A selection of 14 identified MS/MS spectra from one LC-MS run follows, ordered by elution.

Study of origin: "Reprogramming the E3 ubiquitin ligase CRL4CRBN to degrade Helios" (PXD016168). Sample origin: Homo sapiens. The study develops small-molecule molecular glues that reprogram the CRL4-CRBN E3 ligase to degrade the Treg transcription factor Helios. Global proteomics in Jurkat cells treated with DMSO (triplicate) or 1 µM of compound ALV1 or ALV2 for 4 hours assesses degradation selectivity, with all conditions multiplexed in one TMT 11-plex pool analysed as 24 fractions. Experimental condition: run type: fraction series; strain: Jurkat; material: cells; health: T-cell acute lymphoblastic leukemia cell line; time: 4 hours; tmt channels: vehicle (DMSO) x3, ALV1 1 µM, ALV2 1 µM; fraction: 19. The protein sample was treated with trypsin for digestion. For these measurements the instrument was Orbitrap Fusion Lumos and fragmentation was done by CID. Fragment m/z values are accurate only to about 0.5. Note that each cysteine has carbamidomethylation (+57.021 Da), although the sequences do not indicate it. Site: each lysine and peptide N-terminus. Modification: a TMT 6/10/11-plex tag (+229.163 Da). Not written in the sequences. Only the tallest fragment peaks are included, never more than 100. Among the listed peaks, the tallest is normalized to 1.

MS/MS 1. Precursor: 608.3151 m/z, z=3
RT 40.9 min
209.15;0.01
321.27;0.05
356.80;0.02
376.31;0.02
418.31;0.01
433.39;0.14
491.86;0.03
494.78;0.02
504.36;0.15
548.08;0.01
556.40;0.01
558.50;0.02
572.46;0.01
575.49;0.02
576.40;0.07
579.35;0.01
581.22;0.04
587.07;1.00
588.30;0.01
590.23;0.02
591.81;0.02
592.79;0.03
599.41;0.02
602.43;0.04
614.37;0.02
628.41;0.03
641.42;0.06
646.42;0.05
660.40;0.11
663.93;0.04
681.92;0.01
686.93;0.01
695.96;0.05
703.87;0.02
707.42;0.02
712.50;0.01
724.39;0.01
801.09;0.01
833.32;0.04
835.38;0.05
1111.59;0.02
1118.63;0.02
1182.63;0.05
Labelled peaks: 321.27 (y4^2+) | 356.80 (y5^2+) | 376.31 (y1) | 433.39 (y2) | 491.86 (b5^2+) | 504.36 (y3) | 579.35 (b2) | 602.43 (prec-18^3+) | 641.42 (y4) | 660.40 (b8^2+) | 695.96 (b9^2+) | 707.42 (b3) | 712.50 (y5) | 835.38 (b4) | 1111.59 (b6) | 1182.63 (b7)
Likeliest peptide: YWQQM[Oxidation]EAHAGK
Reliability: 99%
Lower-ranked matches: none
Mods: oxidation on M5
Mass error: -0.2 ppm
Source protein: Zinc finger CCCH domain-containing protein 7B (ZC3H7B, Q9UGR2)
Location: 663-673

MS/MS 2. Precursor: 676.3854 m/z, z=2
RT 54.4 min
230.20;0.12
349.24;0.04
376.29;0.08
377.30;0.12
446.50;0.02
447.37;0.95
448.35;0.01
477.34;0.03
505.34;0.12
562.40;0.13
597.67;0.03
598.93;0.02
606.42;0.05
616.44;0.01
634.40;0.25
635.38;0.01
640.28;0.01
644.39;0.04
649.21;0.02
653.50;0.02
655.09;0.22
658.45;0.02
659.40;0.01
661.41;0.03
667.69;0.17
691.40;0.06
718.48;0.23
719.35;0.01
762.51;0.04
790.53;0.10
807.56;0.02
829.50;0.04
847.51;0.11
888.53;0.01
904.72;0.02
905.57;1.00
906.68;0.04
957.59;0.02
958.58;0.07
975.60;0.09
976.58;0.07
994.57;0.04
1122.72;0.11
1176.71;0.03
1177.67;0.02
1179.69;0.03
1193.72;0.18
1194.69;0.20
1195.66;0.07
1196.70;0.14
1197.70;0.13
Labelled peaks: 349.24 (a1) | 376.29 (y1) | 377.30 (b1) | 447.37 (y2) | 448.35 (y2 isotope) | 477.34 (a2) | 505.34 (b2) | 562.40 (y3) | 606.42 (a3) | 634.40 (b3) | 635.38 (b3 isotope) | 644.39 (y4-17) | 661.41 (y4) | 667.69 (prec-18^2+) | 691.40 (b4) | 718.48 (y5) | 719.35 (y5 isotope) | 762.51 (a5) | 790.53 (b5) | 829.50 (y6-18) | 847.51 (y6) | 888.53 (b6-17) | 905.57 (b6) | 906.68 (b6 isotope) | 957.59 (y7-18) | 975.60 (y7) | 976.58 (b7)
Likeliest peptide: FQEGVDAK
Reliability: 99%
Lower-ranked matches: none
Mods: only the fixed ones
Mass error: +1.0 ppm
Source protein: Junctophilin-1 (JPH1, Q9HDC5)
Location: 428-435

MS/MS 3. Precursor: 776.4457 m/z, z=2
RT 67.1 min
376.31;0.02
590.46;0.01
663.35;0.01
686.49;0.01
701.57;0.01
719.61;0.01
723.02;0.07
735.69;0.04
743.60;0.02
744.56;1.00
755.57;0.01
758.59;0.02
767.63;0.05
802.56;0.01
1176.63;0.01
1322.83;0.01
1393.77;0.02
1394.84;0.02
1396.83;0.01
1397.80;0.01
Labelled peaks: 376.31 (y1) | 590.46 (y3) | 686.49 (b4) | 767.63 (prec-18^2+) | 1176.63 (b8)
Likeliest peptide: TNQLM[Oxidation]ETLK
Reliability: 90%
Lower-ranked matches: none
Mods: oxidation on M5
Mass error: +1.6 ppm
Source protein: Golgin subfamily B member 1 (GOLGB1, Q14789)
Location: 2438-2446

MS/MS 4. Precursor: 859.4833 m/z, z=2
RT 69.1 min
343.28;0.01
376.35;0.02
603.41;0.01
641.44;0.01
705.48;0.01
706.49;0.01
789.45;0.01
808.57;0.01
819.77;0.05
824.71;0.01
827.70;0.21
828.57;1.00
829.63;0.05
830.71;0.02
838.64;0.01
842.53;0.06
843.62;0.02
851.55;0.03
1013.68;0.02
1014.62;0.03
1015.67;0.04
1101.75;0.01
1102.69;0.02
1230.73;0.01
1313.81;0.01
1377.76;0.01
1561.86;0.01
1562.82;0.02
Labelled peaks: 343.28 (b1) | 376.35 (y1) | 603.41 (y3) | 705.48 (b4)
Likeliest peptide: IM[Oxidation]QSPSPENLK
Reliability: 90%
Lower-ranked matches: none
Mods: oxidation on M2
Mass error: +2.0 ppm
Source protein: Midasin (MDN1, Q9NU22)
Location: 2489-2499

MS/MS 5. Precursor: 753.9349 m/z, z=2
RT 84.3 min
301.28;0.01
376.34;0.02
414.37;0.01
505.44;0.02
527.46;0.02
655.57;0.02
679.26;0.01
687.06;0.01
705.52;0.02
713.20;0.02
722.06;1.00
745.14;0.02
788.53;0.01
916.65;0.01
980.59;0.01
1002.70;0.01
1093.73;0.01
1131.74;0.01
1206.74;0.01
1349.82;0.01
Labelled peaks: 301.28 (b1) | 376.34 (y1) | 414.37 (b2) | 505.44 (y2) | 527.46 (b3) | 655.57 (b4) | 745.14 (prec-18^2+) | 1002.70 (b7) | 1131.74 (b8)
Likeliest peptide: ALLQM[Oxidation]AEEK
Reliability: 90%
Lower-ranked matches: none
Mods: oxidation on M5
Mass error: +1.5 ppm
Source protein: Gamma-taxilin (TXLNG, Q9NUQ3)
Location: 409-417

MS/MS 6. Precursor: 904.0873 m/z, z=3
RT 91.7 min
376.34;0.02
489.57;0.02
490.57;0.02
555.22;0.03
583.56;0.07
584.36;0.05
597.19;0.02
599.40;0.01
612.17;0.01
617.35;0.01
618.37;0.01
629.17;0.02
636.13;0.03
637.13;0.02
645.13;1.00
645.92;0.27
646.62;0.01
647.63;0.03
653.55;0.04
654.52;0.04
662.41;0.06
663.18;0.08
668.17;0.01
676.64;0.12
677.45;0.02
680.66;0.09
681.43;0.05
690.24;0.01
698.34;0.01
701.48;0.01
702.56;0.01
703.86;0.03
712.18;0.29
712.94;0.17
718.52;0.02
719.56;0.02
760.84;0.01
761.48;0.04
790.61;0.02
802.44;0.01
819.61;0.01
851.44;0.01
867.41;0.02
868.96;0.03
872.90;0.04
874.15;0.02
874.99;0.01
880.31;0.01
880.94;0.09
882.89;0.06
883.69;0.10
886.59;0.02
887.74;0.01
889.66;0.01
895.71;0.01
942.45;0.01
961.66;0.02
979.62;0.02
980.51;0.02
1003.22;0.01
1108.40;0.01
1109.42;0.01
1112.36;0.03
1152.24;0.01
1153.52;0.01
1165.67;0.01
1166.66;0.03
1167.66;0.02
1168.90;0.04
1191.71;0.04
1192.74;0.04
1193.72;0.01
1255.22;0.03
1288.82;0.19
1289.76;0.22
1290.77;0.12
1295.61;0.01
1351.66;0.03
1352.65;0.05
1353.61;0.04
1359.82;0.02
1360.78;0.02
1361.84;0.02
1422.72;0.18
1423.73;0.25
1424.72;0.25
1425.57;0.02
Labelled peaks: 376.34 (y1) | 645.13 (y9^2+) | 662.41 (a3) | 676.64 (b8^2+) | 680.66 (y10^2+) | 712.18 (b9^2+) | 1191.71 (y8) | 1288.82 (y9) | 1351.66 (b8) | 1422.72 (b9)
Likeliest peptide: HCYCEEGWAPPDCTTQLK
Reliability: 99%
Lower-ranked matches: none
Mods: only the fixed ones
Mass error: +0.3 ppm
Source protein: Disintegrin and metalloproteinase domain-containing protein 15 (ADAM15, Q13444)
Location: 672-689

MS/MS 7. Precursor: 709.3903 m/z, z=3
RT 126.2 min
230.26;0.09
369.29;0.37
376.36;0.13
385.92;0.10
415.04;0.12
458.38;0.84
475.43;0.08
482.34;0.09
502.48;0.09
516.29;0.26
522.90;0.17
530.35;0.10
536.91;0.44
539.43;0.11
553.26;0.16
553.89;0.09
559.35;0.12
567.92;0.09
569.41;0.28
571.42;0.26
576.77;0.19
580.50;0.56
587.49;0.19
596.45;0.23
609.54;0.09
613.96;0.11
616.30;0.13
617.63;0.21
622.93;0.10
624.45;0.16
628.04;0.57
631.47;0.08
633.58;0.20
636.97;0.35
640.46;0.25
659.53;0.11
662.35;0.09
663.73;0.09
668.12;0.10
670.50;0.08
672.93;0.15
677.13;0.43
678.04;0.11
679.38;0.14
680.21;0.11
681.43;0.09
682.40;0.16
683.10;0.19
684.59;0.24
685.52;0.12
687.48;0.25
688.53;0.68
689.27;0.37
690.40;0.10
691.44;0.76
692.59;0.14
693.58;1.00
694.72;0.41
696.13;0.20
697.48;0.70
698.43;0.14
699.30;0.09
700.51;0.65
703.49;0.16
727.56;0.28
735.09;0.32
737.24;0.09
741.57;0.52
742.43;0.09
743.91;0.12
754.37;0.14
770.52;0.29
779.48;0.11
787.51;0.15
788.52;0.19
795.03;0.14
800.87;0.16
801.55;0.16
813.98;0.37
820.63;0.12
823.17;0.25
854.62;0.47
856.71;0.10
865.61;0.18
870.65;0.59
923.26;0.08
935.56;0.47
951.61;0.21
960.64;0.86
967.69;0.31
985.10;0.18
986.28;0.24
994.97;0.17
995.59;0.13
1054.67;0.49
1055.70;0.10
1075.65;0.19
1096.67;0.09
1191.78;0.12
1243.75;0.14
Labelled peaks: 369.29 (y3) | 482.34 (y4) | 536.91 (b9^2+) | 559.35 (b5) | 569.41 (y5) | 580.50 (b10^2+) | 596.45 (y11^2+) | 628.04 (b11-18^2+) | 636.97 (b11^2+) | 640.46 (y6) | 687.48 (b6) | 693.58 (b12^2+) | 703.49 (prec-18^3+) | 735.09 (b13-18^2+) | 741.57 (y7) | 742.43 (y7 isotope) | 743.91 (b13^2+) | 770.52 (b14-18^2+ or b7-18) | 779.48 (b14^2+) | 788.52 (b7) | 813.98 (b15-18^2+) | 823.17 (b15^2+) | 854.62 (y8) | 870.65 (b16-18^2+) | 935.56 (b8) | 967.69 (y9) | 1054.67 (y10) | 1055.70 (y10 isotope) | 1191.78 (y11)
Likeliest peptide: GASGGQTFHSLLTASLPPR
Reliability: 99%
Lower-ranked matches: none
Mods: only the fixed ones
Mass error: +0.4 ppm
Source protein: Integrator complex subunit 1 (INTS1, Q8N201)
Location: 1297-1315

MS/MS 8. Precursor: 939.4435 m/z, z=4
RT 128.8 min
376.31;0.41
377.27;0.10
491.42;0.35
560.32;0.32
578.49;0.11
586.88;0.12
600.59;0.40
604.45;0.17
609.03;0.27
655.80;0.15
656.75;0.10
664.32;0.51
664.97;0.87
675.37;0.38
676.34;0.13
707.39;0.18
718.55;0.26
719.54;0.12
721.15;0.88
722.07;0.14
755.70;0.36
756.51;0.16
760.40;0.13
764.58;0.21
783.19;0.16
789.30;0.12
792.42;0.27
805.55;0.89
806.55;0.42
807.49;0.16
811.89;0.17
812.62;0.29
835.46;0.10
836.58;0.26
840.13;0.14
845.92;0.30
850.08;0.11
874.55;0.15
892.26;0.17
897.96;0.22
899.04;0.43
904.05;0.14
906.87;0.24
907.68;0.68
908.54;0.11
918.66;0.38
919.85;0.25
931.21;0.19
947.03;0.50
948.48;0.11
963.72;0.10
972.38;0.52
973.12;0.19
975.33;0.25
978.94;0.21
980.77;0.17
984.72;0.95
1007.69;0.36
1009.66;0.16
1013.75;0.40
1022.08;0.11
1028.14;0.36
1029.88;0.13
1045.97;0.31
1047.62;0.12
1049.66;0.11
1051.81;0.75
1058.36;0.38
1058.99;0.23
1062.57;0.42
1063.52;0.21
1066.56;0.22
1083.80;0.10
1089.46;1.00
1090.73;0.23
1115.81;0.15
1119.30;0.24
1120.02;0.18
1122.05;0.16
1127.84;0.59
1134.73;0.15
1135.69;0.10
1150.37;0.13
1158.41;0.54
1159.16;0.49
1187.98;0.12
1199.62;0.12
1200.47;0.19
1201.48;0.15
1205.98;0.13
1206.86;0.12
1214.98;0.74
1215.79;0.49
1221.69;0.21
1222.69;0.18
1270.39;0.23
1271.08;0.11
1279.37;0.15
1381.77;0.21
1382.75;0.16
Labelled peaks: 376.31 (y1) | 377.27 (y1 isotope) | 491.42 (y2) | 560.32 (b3) | 600.59 (b8^2+) | 604.45 (y3) | 664.32 (b9^2+) | 675.37 (b4) | 676.34 (b4 isotope) | 718.55 (y4) | 719.54 (y4 isotope) | 721.15 (b10^2+) | 764.58 (b11^2+) | 805.55 (y5) | 806.55 (y5 isotope) | 835.46 (b5) | 918.66 (y6) | 919.85 (y6 isotope) | 948.48 (b6) | 972.38 (y15^2+) | 980.77 (b15^2+) | 1047.62 (y7) | 1058.36 (y17^2+) | 1062.57 (b7) | 1063.52 (b7 isotope) | 1090.73 (b17^2+) | 1119.30 (b18^2+) | 1134.73 (y8) | 1135.69 (y8 isotope) | 1158.41 (y19^2+) | 1199.62 (b8) | 1214.98 (y20^2+) | 1221.69 (y9) | 1222.69 (y9 isotope) | 1381.77 (y10) | 1382.75 (y10 isotope)
Likeliest peptide: NTDDCLNHQISIGDFGYGHCSSEISNIDK
Reliability: 99%
Lower-ranked matches: none
Mods: only the fixed ones
Mass error: +1.2 ppm
Source protein: PMS1 protein homolog 1 (PMS1, P54277)
Location: 402-430

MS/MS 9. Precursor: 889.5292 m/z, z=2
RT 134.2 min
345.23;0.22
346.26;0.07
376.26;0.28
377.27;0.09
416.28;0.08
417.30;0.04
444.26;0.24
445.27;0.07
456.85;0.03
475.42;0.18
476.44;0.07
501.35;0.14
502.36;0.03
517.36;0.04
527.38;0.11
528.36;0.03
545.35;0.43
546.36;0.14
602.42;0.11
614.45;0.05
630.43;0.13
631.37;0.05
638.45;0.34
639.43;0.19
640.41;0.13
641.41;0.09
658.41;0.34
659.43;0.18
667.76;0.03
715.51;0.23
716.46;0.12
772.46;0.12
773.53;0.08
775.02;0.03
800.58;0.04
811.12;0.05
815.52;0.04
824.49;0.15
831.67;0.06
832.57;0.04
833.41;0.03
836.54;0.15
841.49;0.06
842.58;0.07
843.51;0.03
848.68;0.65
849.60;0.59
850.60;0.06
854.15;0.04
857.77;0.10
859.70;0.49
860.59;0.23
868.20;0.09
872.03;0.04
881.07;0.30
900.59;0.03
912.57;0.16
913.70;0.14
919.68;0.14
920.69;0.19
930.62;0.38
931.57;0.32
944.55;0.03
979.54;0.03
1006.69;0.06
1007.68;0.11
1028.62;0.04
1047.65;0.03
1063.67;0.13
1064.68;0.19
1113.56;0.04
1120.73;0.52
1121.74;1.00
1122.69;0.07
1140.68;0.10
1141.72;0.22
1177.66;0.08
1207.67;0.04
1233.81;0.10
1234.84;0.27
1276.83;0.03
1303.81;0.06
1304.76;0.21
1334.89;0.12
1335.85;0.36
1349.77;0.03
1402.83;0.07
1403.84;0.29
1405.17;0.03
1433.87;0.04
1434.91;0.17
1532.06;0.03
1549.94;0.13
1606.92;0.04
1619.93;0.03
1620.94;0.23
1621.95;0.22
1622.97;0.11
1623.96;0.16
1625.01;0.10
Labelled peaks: 345.23 (b1) | 376.26 (y1) | 377.27 (y1 isotope) | 416.28 (a2) | 444.26 (b2) | 445.27 (b2 isotope) | 475.42 (y2) | 476.44 (y2 isotope) | 517.36 (a3) | 527.38 (b3-18) | 545.35 (b3) | 546.36 (b3 isotope) | 630.43 (a4) | 638.45 (y3) | 658.41 (b4) | 659.43 (b4 isotope) | 715.51 (b5) | 716.46 (b5 isotope) | 772.46 (b6) | 773.53 (b6 isotope) | 841.49 (b7-18) | 848.68 (y5) | 859.70 (b7) | 860.59 (b7 isotope) | 912.57 (b8-18) | 919.68 (y6) | 930.62 (b8) | 1006.69 (y7) | 1063.67 (y8) | 1120.73 (y9) | 1140.68 (b10) | 1233.81 (y10) | 1303.81 (b11) | 1334.89 (y11) | 1402.83 (b12) | 1433.87 (y12)
Likeliest peptide: DVTIGGSAPIYVK
Reliability: 99%
Lower-ranked matches: none
Mods: only the fixed ones
Mass error: +2.7 ppm
Source protein: Partitioning defective 3 homolog (PARD3, Q8TEW0)
Location: 479-491

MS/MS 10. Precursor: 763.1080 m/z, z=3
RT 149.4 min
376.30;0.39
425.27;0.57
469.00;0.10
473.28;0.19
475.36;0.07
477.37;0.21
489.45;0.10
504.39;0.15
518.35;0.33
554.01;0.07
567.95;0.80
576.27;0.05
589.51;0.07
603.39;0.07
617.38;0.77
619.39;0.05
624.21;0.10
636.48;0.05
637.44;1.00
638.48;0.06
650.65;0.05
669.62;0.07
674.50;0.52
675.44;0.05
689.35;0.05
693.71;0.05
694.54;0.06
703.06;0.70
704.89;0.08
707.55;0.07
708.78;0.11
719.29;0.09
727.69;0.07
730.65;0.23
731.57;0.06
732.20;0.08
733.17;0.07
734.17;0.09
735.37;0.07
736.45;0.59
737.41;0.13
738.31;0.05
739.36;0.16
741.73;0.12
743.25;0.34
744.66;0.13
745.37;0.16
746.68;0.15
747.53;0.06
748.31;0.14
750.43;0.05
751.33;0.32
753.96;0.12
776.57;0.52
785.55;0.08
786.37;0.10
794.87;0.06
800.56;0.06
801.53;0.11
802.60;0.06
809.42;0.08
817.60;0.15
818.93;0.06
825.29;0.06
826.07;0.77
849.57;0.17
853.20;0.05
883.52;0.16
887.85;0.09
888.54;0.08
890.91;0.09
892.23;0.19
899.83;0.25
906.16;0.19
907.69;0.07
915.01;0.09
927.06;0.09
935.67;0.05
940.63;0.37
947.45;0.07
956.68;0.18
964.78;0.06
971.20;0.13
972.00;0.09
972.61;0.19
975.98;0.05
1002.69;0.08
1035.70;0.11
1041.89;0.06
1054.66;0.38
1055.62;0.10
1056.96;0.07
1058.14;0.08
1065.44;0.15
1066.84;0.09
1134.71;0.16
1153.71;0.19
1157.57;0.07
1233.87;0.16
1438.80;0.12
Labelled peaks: 376.30 (y1) | 425.27 (b3^2+) | 469.00 (b4^2+) | 477.37 (y2) | 518.35 (b5^2+) | 567.95 (b6^2+) | 617.38 (b7^2+) | 619.39 (y3-18) | 637.44 (y3) | 638.48 (y3 isotope) | 674.50 (b8^2+) | 703.06 (b9^2+) | 736.45 (y4) | 737.41 (y4 isotope) | 776.57 (b10^2+) | 826.07 (b11^2+) | 849.57 (b3) | 883.52 (y5) | 906.16 (b12^2+) | 940.63 (y6) | 956.68 (b13^2+) | 1035.70 (b5) | 1054.66 (y7) | 1055.62 (y7 isotope) | 1134.71 (b6) | 1153.71 (y8) | 1233.87 (b7) | 1438.80 (y11)
Likeliest peptide: KFDSVVVNGFVCTK
Reliability: 99%
Lower-ranked matches: none
Mods: only the fixed ones
Mass error: +0.3 ppm
Source protein: 1-phosphatidylinositol 3-phosphate 5-kinase (PIKFYVE, Q9Y2I7)
Location: 675-688

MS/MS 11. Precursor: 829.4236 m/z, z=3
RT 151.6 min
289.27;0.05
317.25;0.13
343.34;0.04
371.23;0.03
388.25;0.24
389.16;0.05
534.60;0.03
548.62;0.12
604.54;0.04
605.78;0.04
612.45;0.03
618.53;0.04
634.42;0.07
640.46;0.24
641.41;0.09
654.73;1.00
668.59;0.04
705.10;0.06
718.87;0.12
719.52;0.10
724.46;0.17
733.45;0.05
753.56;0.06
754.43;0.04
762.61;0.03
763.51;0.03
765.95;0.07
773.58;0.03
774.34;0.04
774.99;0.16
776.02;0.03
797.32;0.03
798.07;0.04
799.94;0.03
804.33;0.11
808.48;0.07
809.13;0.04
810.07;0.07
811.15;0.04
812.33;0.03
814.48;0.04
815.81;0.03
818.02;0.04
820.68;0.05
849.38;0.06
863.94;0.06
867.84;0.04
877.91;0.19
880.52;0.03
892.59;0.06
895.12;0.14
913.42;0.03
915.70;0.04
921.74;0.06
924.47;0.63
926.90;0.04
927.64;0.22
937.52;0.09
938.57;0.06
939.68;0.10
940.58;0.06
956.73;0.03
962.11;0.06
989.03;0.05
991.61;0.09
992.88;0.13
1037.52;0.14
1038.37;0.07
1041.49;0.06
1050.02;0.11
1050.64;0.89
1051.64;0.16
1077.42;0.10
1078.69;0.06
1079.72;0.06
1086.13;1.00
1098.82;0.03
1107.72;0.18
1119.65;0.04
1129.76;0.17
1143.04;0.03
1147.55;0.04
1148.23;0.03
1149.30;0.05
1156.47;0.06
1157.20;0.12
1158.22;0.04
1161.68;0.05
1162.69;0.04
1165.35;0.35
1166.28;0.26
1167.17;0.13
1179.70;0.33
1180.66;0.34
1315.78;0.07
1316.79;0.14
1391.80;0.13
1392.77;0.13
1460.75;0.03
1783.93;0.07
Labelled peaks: 289.27 (a1) | 317.25 (b1) | 388.25 (y3) | 389.16 (y3 isotope) | 548.62 (b8^2+) | 612.45 (a4) | 634.42 (y5) | 640.46 (b4) | 641.41 (b4 isotope) | 654.73 (b10^2+) | 718.87 (b11^2+) | 724.46 (y19^3+) | 733.45 (y6) | 753.56 (b5) | 804.33 (b13^2+) | 877.91 (b14^2+) | 880.52 (y7) | 937.52 (y8) | 938.57 (y8 isotope) | 939.68 (b7) | 940.58 (b7 isotope) | 992.88 (b16^2+) | 1050.02 (b17^2+) | 1050.64 (y9) | 1051.64 (y9 isotope) | 1078.69 (b8-17) | 1161.68 (y10-18) | 1179.70 (y10) | 1391.80 (y12) | 1392.77 (y12 isotope)
Likeliest peptide: SPPELGERPDELGFVMDNVR
Reliability: 99%
Lower-ranked matches: none
Mods: only the fixed ones
Mass error: +0.6 ppm
Source protein: Plexin-A1 (PLXNA1, Q9UIW2)
Location: 1115-1134

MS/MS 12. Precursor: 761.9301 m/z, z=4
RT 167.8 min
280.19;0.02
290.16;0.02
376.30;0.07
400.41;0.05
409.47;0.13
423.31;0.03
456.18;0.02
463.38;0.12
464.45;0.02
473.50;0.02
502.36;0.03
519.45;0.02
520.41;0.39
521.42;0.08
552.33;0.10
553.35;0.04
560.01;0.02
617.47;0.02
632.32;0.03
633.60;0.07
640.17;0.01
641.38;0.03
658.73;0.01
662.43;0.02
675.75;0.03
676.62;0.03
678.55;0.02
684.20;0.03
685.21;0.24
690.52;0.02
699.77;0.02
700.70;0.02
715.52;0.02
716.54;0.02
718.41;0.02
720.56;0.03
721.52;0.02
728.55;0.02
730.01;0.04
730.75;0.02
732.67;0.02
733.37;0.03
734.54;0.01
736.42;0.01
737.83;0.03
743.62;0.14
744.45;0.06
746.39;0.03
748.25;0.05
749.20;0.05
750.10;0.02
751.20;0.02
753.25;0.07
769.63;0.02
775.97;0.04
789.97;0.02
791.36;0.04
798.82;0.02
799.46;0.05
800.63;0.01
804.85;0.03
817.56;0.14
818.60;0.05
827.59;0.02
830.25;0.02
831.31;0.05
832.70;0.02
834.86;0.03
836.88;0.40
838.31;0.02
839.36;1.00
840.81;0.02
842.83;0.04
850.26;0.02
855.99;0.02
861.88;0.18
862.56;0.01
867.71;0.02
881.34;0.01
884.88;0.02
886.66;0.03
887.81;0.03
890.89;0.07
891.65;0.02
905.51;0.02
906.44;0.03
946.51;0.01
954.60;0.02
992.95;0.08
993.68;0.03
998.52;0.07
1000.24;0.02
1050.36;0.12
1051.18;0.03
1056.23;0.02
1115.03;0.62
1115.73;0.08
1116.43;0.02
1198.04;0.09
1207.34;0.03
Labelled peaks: 376.30 (y1) | 409.47 (y6^2+) | 463.38 (y2) | 464.45 (y2 isotope) | 502.36 (y3-18) | 520.41 (y3) | 521.42 (y3 isotope) | 633.60 (y4) | 685.21 (y11^2+) | 720.56 (y5) | 721.52 (y5 isotope) | 817.56 (y6) | 818.60 (y6 isotope) | 839.36 (b10^2+) | 992.95 (b13^2+) | 1050.36 (b14^2+) | 1115.03 (b15^2+) | 1198.04 (b17-18^2+ or b17-17^2+)
Likeliest peptide: KQPPQIESFYPPLDEPSIGSK
Reliability: 99%
Lower-ranked matches: none
Mods: only the fixed ones
Mass error: +2.4 ppm
Source protein: Nibrin (NBN, O60934)
Location: 188-208

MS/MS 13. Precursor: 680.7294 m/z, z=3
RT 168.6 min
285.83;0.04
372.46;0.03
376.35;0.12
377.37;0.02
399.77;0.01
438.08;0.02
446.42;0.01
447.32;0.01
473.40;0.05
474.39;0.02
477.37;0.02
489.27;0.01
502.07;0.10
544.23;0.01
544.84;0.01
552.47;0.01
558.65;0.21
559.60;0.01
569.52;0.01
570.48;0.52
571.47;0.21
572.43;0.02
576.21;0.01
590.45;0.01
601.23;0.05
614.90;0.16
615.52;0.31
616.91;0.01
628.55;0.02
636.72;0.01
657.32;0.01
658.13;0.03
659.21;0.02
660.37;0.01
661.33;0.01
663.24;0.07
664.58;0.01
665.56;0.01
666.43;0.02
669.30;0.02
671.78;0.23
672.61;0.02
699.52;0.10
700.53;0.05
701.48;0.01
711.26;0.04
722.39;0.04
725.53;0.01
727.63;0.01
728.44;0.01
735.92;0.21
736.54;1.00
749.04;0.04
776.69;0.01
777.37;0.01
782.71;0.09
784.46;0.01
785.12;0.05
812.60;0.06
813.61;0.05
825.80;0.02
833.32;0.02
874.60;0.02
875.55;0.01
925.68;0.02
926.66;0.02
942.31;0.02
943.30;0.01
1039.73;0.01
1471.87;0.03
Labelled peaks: 285.83 (y3^2+) | 376.35 (y1) | 377.37 (y1 isotope) | 473.40 (y2) | 474.39 (y2 isotope) | 502.07 (b6^2+) | 558.65 (b7^2+) | 570.48 (y3) | 571.47 (y3 isotope) | 614.90 (b8^2+) | 671.78 (b9^2+) | 699.52 (y4) | 700.53 (y4 isotope) | 735.92 (b10^2+) | 812.60 (y5) | 833.32 (b12^2+) | 925.68 (y6)
Likeliest peptide: LSCFHQLLLEPPK
Reliability: 98%
Lower-ranked matches: none
Mods: only the fixed ones
Mass error: +1.0 ppm
Source protein: Serine/threonine-protein phosphatase 6 regulatory subunit 1 (PPP6R1, Q9UPN7)
Location: 324-336

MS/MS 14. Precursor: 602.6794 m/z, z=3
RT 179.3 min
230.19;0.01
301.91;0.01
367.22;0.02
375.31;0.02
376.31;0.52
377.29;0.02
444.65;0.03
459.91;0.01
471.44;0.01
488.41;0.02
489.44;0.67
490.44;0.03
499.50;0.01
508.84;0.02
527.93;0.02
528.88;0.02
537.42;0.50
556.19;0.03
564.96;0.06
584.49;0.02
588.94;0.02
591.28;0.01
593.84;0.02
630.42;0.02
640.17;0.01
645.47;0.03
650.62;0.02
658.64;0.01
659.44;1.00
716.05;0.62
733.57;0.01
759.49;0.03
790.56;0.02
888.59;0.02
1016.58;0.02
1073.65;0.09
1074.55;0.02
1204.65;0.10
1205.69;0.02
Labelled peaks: 376.31 (y1) | 377.29 (y1 isotope) | 444.65 (b5^2+) | 489.44 (y2) | 490.44 (y2 isotope) | 537.42 (b7^2+) | 630.42 (b3) | 645.47 (y9^2+) | 650.62 (b9-18^2+) | 659.44 (b9^2+) | 716.05 (b10^2+) | 733.57 (y4) | 759.49 (b4) | 790.56 (y5) | 888.59 (b5) | 1016.58 (b6) | 1073.65 (b7) | 1074.55 (b7 isotope) | 1204.65 (b8) | 1205.69 (b8 isotope)
Likeliest peptide: TWLEEQGMILK
Reliability: 99%
Lower-ranked matches: none
Mods: only the fixed ones
Mass error: +0.0 ppm
Source protein: DNA ligase 1 (LIG1, P18858)
Location: 494-504